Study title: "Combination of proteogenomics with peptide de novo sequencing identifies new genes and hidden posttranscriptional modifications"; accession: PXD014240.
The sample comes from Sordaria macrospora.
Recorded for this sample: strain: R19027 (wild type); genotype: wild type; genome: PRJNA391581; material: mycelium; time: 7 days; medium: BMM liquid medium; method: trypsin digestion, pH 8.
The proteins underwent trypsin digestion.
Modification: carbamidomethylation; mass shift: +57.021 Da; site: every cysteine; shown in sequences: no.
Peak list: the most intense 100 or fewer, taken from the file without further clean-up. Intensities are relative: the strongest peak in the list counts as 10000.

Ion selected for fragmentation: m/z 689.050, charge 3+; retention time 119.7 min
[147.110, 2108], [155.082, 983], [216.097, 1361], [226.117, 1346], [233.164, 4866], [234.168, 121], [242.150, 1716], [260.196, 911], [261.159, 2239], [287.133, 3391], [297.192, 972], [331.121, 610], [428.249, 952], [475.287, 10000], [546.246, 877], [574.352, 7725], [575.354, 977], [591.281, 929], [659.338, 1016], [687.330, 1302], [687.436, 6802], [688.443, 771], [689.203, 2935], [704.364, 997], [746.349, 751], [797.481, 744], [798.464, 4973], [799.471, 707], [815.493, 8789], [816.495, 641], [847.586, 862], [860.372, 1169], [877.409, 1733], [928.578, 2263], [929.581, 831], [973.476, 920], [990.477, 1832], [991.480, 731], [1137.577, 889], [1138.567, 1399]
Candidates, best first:
- IFTDNITANFLQLVSQLK, probability 99%
Theoretical neutral mass: 2064.1255 Da
Explained intensity: 82%
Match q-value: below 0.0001
Species: Sordaria macrospora
Measured neutral mass: 2064.128 Da
Identified fragments: 147.110 = y1, 260.196 = y2, 475.287 = y4, 574.352 = y5, 687.436 = y6, 815.493 = y7, 928.578 = y8, 261.159 = b2, 591.281 = b5, 704.364 = b6, 990.477 = b9, 797.481 = y7-H2O, 798.464 = y7-NH3, 687.330 = b6-NH3, 973.476 = b9-NH3, 233.164 = a2, 216.097 = int(SQ), 242.150 = int(LQ), 287.133 = int(TAN), 331.121 = int(TDN), 428.249 = int(QLVS), 234.168 = a2 M+1, 575.354 = y5 M+1, 688.443 = y6 M+1, 799.471 = y7-NH3 M+1, 816.495 = y7 M+1, 929.581 = y8 M+1, 991.480 = b9 M+1